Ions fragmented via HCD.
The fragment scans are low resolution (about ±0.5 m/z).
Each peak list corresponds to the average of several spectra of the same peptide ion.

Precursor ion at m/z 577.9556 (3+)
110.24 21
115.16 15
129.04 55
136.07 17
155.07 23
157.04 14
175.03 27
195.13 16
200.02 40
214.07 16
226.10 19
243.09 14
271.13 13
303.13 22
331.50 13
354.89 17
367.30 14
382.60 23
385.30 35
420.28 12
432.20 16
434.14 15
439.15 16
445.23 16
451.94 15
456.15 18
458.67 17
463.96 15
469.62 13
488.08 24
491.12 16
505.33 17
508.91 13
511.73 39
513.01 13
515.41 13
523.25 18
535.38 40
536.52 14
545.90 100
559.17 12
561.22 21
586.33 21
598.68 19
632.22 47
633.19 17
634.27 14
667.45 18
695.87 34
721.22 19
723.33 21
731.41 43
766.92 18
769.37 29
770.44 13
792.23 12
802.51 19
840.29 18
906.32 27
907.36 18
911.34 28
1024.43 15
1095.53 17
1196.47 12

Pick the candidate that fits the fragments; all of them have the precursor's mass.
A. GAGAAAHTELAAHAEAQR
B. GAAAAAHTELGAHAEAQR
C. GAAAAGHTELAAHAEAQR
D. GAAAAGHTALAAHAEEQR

GAAAAGHTALAAHAEEQR, labeled D.

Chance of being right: 99%
Ion assignments:
b2 129.04
y5 632.22
y14²⁺ 731.41
b3 200.02
y16³⁺ 535.38
y15³⁺ 511.73
y6²⁺ 385.30
y13²⁺ 695.87
y6 769.37
y8 911.34
y1 175.03
y2 303.13
b14²⁺ 586.33
y4 561.22
y11²⁺ 598.68
y16²⁺ 802.51
y8²⁺ 456.15
y7 840.29
y15²⁺ 766.92
y12²⁺ 667.45
y5 M+1 633.19
y10 1095.53
b9²⁺ 354.89
y3 432.20
y9 1024.43
y1-H2O 157.04
a4 243.09
y9²⁺ 513.01
y6 M+1 770.44
b4 271.13
y11 1196.47
y17³⁺ 559.17